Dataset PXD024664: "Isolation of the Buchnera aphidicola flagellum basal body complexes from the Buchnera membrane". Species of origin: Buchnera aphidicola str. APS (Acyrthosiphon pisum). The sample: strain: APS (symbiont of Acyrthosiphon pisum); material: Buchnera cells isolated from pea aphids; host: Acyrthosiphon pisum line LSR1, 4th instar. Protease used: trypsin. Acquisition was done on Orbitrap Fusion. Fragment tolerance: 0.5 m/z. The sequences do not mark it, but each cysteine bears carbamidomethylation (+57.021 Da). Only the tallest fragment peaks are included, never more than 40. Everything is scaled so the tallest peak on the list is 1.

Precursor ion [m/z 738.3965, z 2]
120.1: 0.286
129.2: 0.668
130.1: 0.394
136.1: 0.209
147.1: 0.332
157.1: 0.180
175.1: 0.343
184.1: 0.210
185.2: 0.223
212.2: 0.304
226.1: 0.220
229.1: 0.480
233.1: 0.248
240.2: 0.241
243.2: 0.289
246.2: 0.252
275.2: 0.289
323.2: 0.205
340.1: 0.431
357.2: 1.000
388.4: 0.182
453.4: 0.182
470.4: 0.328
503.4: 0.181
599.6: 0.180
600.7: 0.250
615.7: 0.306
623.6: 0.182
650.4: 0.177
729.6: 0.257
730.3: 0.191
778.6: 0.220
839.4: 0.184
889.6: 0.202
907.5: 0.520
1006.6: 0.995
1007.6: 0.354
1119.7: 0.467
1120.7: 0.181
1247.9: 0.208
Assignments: immonium F (120.1), y1-18 (129.2), y1 (147.1), b2-17 (212.2), b2 (229.1), y2 (275.2), b3-17 (340.1), b3 (357.2), y3 (388.4), b4-17 (453.4), b4 (470.4), y4 (503.4), y5 (650.4), p-18^2+ (729.6), y6 (778.6), y7 (907.5), y8 (1006.6), y8 isotope (1007.6), y9 (1119.7), y9 isotope (1120.7), y10 (1247.9)
Best match: NNQIVEQFDLKK, firm, 99%
Modified residues: none | Precursor mass error: +0.3 ppm | Matched intensity: 64% | Bonds covered: 10 of 11 | Protein match: Alkyl hydroperoxide reductase C (BU182, P57279) | Protein positions: 19-30 | Neutral mass: 1474.778 Da | Order not shown by the fragments: none